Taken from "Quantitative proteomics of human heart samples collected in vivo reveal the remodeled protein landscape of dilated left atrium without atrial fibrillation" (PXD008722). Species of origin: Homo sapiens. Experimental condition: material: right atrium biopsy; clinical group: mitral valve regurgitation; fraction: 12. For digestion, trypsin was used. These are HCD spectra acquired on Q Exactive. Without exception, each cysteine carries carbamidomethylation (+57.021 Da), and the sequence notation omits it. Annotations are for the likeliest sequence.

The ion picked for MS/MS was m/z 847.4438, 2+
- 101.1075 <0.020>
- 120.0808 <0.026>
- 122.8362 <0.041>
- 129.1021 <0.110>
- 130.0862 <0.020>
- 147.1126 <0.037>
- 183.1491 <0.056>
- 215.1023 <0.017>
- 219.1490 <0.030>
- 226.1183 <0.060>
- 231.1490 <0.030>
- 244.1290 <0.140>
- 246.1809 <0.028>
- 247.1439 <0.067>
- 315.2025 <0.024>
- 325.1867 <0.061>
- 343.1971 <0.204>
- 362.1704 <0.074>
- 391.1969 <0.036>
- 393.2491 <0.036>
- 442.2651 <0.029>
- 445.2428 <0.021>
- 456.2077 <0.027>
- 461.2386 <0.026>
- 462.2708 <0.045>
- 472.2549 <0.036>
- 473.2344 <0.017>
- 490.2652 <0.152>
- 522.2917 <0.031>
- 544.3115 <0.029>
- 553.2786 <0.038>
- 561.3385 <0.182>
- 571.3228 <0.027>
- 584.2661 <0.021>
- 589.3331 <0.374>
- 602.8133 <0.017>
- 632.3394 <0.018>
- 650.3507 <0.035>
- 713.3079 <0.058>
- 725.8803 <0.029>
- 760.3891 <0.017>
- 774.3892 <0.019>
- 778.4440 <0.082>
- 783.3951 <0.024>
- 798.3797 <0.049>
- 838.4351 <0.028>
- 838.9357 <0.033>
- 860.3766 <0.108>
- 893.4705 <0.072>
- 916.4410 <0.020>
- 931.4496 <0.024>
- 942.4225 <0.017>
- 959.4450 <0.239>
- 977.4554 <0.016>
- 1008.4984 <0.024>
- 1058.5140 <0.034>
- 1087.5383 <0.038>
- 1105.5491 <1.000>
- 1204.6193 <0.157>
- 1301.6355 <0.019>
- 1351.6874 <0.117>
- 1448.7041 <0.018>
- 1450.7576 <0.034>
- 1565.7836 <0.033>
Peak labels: 147.1126 is y(1) +K | 246.1809 is y(2) +V | 393.2491 is y(3) +F | 522.2917 is y(4) +E | 650.3507 is y(5) +Q | 778.4440 is y(6) +K | 893.4705 is y(7) +D | 1008.4984 is y(8) +D | 1105.5491 is y(9) +P | 553.2786 is y(9)^2+ | 1204.6193 is y(10) +V | 602.8133 is y(10)^2+ | 1351.6874 is y(11) +F | 1450.7576 is y(12) +V | 725.8803 is y(12)^2+ | 1565.7836 is y(13) +D | 783.3951 is y(13)^2+ | 244.1290 is b(2) +KD | 343.1971 is b(3) +V | 490.2652 is b(4) +F | 589.3331 is b(5) +V | 916.4410 is b(8) +PDD | 1301.6355 is b(11) +KQE | 1448.7041 is b(12) +F | 774.3892 is b(13)^2+ +V | 129.1021 is y(1)-H2O | 130.0862 is y(1)-NH3 | 632.3394 is y(5)-H2O | 1087.5383 is y(9)-H2O | 226.1183 is b(2)-H2O | 325.1867 is b(3)-H2O | 472.2549 is b(4)-H2O | 473.2344 is b(4)-NH3 | 571.3228 is b(5)-H2O | 101.1075 is a(1) | 315.2025 is a(3) | 462.2708 is a(4) | 561.3385 is a(5) | 838.4351 is prec-H2O^2+ | 838.9357 is prec-NH3^2+ | 215.1023 is int(DV) | 219.1490 is int(VF-CO) | 247.1439 is int(VF) | 362.1704 is int(DVF) | 456.2077 is int(PDDK) | 461.2386 is int(DVFV) | 584.2661 is int(PDDKQ) | 713.3079 is int(PDDKQE) | 120.0808 is immonium F
Putative peptide: KDVFVPDDKQEFVK [0.99]
Mods: none
Formula: C78H120N18O24
Precursor error: +0.4 ppm
Cleavages seen: 13 of 13
From protein: Myosin-7 (MYH7, P12883)
Position in protein: 35-48
Organism: Homo sapiens